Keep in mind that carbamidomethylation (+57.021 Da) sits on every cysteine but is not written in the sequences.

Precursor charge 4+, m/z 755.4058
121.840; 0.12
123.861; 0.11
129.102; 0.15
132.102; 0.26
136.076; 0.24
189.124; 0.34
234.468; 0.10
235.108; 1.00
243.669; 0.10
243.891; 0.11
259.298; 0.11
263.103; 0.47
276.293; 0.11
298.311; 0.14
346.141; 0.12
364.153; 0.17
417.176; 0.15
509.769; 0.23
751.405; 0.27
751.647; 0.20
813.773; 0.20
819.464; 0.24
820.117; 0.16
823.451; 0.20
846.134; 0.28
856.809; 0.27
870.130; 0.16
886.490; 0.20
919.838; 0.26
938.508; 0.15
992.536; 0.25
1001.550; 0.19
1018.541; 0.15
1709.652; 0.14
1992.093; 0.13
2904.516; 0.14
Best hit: DFTAQEKEALQRILKQTPNNKVYNGL
Confidence: highly likely
Mass error: +0.2 ppm | Bond coverage: 7 of 25 | Protein match: DnaJ homolog shv (LOC113493285, A0A7E5VFE9) | Organism: Trichoplusia ni | Stretches of unproven order: D1-F2, A4-Q5, E6-K15, Q16-T17, P18-N24
Identified fragments:
y_1 132.102
y_2 189.124
y_9 1018.541
y_9++ 509.769
y_21+++ 819.464
b_2 263.103
b_3 364.153
b_15++ 886.490
b_3-H2O 346.141
b_4-H2O 417.176
b_17-NH3++ 992.536
a_2 235.108
Imm-Y 136.076

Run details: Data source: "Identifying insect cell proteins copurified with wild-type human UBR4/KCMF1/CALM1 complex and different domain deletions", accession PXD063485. The sample is from Trichoplusia ni. Experimental condition: strain: High Five cells; material: purified recombinant human UBR4/KCMF1/CALM1 complex with copurified insect proteins; extract: HisTrap affinity and size-exclusion purification. The proteins were cleaved with Asp-N. Run on Orbitrap Exploris 480, fragmented with HCD.